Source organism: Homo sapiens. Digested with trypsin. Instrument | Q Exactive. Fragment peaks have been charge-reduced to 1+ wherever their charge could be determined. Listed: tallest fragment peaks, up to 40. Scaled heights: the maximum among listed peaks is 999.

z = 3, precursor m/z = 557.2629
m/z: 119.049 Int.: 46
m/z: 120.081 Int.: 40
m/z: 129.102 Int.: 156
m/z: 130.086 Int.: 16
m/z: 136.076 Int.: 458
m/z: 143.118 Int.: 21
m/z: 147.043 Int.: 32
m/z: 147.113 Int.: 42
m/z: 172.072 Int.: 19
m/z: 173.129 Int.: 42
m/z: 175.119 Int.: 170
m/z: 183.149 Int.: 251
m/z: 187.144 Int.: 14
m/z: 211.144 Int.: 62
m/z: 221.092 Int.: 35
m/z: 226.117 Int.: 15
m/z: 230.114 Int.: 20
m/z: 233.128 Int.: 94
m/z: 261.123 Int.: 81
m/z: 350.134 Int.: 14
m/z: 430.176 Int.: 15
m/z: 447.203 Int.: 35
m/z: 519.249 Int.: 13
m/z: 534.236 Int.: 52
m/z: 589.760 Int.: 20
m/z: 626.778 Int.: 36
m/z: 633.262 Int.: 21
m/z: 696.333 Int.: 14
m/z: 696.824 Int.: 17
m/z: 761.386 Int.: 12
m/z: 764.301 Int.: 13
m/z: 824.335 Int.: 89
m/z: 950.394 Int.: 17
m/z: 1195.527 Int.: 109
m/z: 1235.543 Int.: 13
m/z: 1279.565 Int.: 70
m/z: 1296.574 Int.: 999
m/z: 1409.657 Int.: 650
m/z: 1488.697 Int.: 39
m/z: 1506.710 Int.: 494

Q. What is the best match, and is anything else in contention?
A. YPITQSRPGC[+57.0215]YGDR - 99%

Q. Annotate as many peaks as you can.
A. 136.076 (imm. Y) | 175.119 (y1) | 183.149 (PI-CO internal) | 211.144 (PI internal) | 221.092 (YG internal) | 230.114 (TQ internal) | 233.128 (a2) | 261.123 (b2) | 534.236 (y9++) | 696.333 (y12-H2O++) | 696.824 (y12-NH3++) | 824.335 (y7) | 1195.527 (y10) | 1296.574 (y11) | 1409.657 (y12) | 1488.697 (y13-H2O) | 1506.710 (y13)

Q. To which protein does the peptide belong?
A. Neurocan core protein (NCAN, O14594), residues 218 to 231.

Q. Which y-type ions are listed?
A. y1, y7, y9, y10, y11, y12 and y13.

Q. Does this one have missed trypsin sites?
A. None present.